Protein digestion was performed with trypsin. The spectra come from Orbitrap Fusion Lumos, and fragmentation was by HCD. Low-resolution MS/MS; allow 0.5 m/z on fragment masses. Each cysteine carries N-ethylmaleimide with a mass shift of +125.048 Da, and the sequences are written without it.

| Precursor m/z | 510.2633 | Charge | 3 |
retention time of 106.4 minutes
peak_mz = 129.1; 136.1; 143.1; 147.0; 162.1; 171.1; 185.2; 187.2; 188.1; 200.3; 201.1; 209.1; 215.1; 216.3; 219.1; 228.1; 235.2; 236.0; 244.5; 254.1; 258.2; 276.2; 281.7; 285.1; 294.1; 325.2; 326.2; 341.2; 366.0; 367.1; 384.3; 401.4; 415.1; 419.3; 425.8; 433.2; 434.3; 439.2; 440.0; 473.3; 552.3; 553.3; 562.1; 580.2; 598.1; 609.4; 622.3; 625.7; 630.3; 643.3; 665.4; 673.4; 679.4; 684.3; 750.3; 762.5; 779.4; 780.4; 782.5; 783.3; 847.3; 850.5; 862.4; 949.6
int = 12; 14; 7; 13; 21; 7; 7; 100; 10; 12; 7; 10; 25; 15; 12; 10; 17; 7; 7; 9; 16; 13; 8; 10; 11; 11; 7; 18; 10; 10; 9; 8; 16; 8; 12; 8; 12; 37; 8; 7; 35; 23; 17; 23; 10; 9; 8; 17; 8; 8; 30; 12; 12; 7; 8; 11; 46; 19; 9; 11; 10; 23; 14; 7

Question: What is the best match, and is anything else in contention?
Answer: TLMSM(+15.99)VANLLYEK, very likely; or TLM(+15.99)SMVANLLYEK, long shot
Localization is not certain.

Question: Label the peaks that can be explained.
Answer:
a2 187.2
y6 779.4
y3 439.2
y4 552.3
y5 665.4
b2 215.1
b5 580.2
y7 850.5
y6 M+1 780.4
y2-H2O 258.2
Imm-Y 136.1
y1 147.0
y2 276.2
y1-H2O 129.1
b6 679.4
y7++ 425.8
b7 750.3
b4 433.2
y3 M+1 440.0
y8 949.6